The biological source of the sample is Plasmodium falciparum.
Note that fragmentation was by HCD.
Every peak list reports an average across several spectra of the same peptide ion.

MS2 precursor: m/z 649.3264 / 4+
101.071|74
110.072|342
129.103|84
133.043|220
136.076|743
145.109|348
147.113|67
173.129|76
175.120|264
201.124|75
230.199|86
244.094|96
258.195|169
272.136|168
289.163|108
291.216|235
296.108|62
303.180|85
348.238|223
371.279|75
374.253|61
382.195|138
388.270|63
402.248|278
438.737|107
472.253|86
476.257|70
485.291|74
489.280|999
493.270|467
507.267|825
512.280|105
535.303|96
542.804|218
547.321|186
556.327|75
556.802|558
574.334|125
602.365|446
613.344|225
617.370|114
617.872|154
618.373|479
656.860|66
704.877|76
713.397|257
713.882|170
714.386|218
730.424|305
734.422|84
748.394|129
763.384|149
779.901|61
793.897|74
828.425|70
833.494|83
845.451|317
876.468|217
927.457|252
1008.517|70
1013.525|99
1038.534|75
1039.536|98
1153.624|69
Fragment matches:
175.12 y1 +R
289.16 y2 +N
402.25 y3 +L
489.28 y4 +S
602.37 y5 +I
730.42 y6 +Q
845.45 y7 +D
1008.52 y8 +Y
512.28 b3 +(itraq4)-VMH
763.38 b5 +HN
382.20 b5(2+)
876.47 b6 +I
438.74 b6(2+)
1013.53 b7 +H
507.27 b7(2+)
556.80 b8(2+) +V
613.34 b9(2+) +I
656.86 b10(2+) +S
713.88 b11(2+) +N
476.26 b11(3+)
793.90 b12(2+) +C(cam)
272.14 y2-NH3
472.25 y4-NH3
713.40 y6-NH3
828.43 y7-NH3
704.88 b11-H2O(2+)
173.13 internal IS-CO
201.12 internal IS
244.09 internal DQ
101.07 imm(Q)
110.07 imm(H)
133.04 imm(C(cam))
136.08 imm(Y)
145.11 whole tag
714.39 b11(2+) iso1
Candidates, best first: {"(itraq4)-VMHHNIHVISNC(cam)YDQISLNR": "very high"}
Calculated mass: 2593.2764 Da
Bond coverage: 16 of 19